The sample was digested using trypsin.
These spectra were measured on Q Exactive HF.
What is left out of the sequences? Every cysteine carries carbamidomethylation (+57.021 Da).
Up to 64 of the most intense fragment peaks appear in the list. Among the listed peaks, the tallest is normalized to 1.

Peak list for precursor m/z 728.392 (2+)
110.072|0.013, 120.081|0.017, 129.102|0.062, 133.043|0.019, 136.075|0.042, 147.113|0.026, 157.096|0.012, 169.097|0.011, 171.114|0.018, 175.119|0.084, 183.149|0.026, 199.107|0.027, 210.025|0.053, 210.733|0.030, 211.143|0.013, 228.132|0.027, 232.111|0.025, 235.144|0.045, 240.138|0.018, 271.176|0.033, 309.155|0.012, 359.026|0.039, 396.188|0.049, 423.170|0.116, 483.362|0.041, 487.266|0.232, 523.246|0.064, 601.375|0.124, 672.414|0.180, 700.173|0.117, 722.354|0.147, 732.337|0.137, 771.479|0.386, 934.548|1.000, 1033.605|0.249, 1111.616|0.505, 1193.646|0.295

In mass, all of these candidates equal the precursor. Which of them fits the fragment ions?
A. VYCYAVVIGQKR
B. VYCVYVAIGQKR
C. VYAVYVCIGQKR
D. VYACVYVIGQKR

Candidate B: VYCVYVAIGQKR. A count of matched b and y ions gives 5 for A, 8 for B, 3 for C and 3 for D.

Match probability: 99%
Marked peaks: 175.119 [y1], 601.375 [y5], 672.414 [y6], 771.479 [y7], 934.548 [y8], 1033.605 [y9], 1193.646 [y10], 423.170 [b3], 235.144 [a2], 171.114 [internal VA], 133.043 [Imm-C(cam)], 136.075 [Imm-Y]